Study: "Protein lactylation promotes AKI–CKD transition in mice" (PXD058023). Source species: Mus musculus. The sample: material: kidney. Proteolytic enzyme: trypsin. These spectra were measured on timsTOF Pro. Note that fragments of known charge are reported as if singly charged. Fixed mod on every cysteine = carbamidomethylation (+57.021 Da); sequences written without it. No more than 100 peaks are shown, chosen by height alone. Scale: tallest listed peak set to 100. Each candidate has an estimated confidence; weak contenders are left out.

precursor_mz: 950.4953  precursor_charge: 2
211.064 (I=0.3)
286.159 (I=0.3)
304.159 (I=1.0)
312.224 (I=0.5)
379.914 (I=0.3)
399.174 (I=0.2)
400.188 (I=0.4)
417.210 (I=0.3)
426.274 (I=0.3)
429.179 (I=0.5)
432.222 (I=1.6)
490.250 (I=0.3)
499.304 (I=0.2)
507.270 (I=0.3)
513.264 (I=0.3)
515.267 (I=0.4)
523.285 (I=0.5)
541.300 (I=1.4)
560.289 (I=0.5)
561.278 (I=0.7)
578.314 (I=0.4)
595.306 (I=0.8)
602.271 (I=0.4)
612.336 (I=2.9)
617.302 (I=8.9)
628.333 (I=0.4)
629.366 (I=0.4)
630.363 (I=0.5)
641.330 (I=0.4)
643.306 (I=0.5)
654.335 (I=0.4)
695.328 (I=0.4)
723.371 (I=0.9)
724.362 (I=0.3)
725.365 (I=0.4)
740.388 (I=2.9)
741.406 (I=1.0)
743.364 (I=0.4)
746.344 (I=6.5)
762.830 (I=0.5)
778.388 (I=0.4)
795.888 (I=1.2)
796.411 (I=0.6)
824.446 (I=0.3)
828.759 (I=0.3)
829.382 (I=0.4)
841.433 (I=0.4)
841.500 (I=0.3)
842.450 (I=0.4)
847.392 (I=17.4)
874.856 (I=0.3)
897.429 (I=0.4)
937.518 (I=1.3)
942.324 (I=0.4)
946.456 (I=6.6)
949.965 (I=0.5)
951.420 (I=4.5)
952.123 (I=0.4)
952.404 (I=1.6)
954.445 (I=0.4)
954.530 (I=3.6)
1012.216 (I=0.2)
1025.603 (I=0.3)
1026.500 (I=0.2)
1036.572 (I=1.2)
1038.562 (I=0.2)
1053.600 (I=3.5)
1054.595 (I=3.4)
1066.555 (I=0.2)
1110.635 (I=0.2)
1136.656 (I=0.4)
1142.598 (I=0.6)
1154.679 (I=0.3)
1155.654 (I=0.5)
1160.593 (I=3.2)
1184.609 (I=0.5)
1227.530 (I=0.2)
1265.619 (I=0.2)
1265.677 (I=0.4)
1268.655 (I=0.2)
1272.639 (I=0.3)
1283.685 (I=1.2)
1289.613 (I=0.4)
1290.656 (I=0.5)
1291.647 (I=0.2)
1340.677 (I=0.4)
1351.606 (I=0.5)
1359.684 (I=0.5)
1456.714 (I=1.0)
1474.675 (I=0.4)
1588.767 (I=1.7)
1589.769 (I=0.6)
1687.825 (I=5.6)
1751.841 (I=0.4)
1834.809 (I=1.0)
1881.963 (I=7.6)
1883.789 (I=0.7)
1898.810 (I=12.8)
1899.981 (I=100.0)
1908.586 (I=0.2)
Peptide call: VLVNDAQK[+86.0368]VTEGQQER, high
Chemical formula: C79H134N24O30
Calculated monoisotopic mass: 1898.9698 Da
Precursor error: +3.3 ppm
Explained intensity: 77%
Bonds covered: 12 of 15
Protein match: Transcription intermediary factor 1-beta (Trim28, Q62318)
Species: Mus musculus
Order not shown by the fragments: V1-L2, G12-Q13, E15-R16
Ion assignments: 304.159 [y2] | 432.222 [y3] | 617.302 [y5] | 746.344 [y6] | 847.392 [y7] | 946.456 [y8] | 1160.593 [y9] | 1359.684 [y11] | 1588.767 [y13] | 1687.825 [y14] | 312.224 [b3] | 426.274 [b4] | 541.300 [b5] | 612.336 [b6] | 740.388 [b7] | 954.530 [b8] | 1053.600 [b9] | 1283.685 [b11] | 829.382 [y7-H2O] | 1456.714 [y12-H2O] | 523.285 [b5-H2O] | 595.306 [b6-NH3] | 723.371 [b7-NH3] | 1036.572 [b9-NH3] | 1265.677 [b11-H2O] | 1025.603 [a9] | 1899.981 [precursor] | 1054.595 [b9 iso1] | 1589.769 [y13 iso1]